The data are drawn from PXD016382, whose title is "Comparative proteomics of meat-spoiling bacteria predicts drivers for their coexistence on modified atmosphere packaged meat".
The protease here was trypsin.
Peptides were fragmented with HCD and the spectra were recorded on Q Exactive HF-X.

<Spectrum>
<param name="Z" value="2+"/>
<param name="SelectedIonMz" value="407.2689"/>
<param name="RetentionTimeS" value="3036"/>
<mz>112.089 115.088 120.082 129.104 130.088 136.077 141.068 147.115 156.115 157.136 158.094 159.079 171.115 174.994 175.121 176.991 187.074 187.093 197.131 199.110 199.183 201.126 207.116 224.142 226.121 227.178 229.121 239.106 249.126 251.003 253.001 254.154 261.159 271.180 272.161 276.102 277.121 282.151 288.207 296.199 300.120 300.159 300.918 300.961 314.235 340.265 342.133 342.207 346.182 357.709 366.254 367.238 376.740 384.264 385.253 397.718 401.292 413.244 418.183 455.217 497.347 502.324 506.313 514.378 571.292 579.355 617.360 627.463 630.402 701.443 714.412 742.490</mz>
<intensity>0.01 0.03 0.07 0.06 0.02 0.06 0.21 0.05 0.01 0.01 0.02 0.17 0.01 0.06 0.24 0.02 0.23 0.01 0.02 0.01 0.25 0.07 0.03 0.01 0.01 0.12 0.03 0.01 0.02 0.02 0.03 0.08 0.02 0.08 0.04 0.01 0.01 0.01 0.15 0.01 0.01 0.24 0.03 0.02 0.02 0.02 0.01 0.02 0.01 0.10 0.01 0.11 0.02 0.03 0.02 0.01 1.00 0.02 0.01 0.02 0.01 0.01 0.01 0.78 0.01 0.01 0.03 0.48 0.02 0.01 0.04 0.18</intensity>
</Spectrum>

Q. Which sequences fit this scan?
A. ADLIILR
Chance of being right: 99%

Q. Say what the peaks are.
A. 112.089 (immonium R-NH3), 158.094 (y1-NH3), 159.079 (a2), 175.121 (y1), 187.074 (b2), 199.183 (int(LI-CO)), 201.126 (int(DL-CO)), 227.178 (int(LI)), 229.121 (int(DL)), 271.180 (y2-NH3), 272.161 (a3), 282.151 (b3-H2O), 288.207 (y2), 300.159 (b3), 314.235 (y5 2+), 340.265 (int(LII)), 342.207 (int(DLI)), 384.264 (y3-NH3), 385.253 (a4), 401.292 (y3), 413.244 (b4), 497.347 (y4-NH3), 514.378 (y4), 627.463 (y5), 742.490 (y6)